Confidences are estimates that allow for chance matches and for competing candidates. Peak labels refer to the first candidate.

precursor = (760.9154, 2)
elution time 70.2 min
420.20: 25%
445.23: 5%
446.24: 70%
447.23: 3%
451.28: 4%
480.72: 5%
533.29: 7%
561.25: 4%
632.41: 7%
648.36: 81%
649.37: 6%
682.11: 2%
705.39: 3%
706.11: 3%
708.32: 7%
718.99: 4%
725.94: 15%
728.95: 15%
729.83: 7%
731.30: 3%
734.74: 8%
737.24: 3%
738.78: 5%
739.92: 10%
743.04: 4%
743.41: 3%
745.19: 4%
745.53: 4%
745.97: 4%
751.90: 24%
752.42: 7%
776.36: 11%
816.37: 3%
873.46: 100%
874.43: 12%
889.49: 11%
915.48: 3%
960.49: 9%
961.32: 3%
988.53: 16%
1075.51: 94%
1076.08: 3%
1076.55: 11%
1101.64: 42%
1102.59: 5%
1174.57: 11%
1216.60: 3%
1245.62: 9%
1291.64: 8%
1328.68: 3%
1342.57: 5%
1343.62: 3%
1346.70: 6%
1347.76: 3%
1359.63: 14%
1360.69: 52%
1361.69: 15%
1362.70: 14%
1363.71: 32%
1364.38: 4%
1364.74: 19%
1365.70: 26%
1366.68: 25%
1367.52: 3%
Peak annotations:
- y4, 446.24
- y5 +D, 561.25
- y6 +A, 632.41
- y7 +L, 745.53
- y8 +A, 816.37
- y9 +G, 873.46
- y10 +D, 988.53
- y11 +I, 1101.64
- b1 +[TMTpro]-D, 420.20
- b2 +I, 533.29
- b3 +D, 648.36
- b4 +G, 705.39
- b5 +A, 776.36
- b6 +L, 889.49
- b7 +A, 960.49
- b8 +D, 1075.51
- b9 +V, 1174.57
- b10 +A, 1245.62
- b11 +T, 1346.70
- b11-18, 1328.68
- p-18^2+, 751.90
- y4 iso1, 447.23
- b3 iso1, 649.37
- y9 iso1, 874.43
- b7 iso1, 961.32
- y11 iso1, 1102.59
- b11 iso1, 1347.76
Proposed peptide: [TMTpro]-DIDGALADVATR (confidence 99%)
Mods: a TMTpro tag on the N-terminus
Formula: C58[13C]7H110N16[15N]2O23
Theoretical neutral mass: 1519.8167 Da
Mass error: -0.3 ppm
Cleavages seen: 11 of 11
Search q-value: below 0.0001
Protein match: Cell division protein FtsI [Peptidoglycan synthetase] (KY5_2722c, A0A291Q7H5)
Residues: 580-591
Neutral mass: 1519.816 Da

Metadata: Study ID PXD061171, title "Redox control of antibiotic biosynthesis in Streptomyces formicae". The sample was obtained from Streptomyces formicae. Sample details: material: whole-cell biomass; medium: SFM agar; time: 5 days growth. Proteins were digested with trypsin. The peptide ions were fragmented by CID; the mass spectrometer was Orbitrap Eclipse. Low-resolution MS/MS; allow 0.5 m/z on fragment masses.